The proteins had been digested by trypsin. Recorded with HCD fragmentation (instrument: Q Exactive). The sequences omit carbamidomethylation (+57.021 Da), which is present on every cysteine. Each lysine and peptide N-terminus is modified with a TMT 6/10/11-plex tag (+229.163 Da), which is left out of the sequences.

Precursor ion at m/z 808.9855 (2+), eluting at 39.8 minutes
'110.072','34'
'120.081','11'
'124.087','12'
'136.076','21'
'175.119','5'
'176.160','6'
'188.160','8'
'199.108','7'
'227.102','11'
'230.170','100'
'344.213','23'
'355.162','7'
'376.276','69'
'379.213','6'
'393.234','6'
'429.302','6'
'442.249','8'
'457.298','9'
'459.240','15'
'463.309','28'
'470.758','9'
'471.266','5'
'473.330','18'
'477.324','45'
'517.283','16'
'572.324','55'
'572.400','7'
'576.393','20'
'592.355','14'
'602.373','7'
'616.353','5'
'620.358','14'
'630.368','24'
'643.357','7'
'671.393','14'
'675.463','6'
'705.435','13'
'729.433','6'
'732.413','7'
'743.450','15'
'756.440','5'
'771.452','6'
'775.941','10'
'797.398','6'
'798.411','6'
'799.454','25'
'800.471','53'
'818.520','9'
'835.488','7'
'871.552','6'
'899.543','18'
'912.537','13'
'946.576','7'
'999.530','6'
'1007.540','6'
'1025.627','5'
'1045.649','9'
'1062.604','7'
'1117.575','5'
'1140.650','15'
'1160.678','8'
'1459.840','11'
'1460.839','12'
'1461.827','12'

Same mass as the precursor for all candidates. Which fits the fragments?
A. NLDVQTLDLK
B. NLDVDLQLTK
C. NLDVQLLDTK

The answer is C, NLDVQLLDTK.

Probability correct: 0.99
Interpreted peaks:
230.170: intact tag
344.213: b(1)
376.276: y(1)
429.302: a(2)
457.298: b(2)
477.324: y(2)
572.324: b(3)
592.355: y(3)
671.393: b(4)
705.435: y(4)
799.454: b(5)
800.471: precursor-NH3 2+
818.520: y(5)
912.537: b(6)
946.576: y(6)
1025.627: b(7)
1045.649: y(7)
1140.650: b(8)
1160.678: y(8)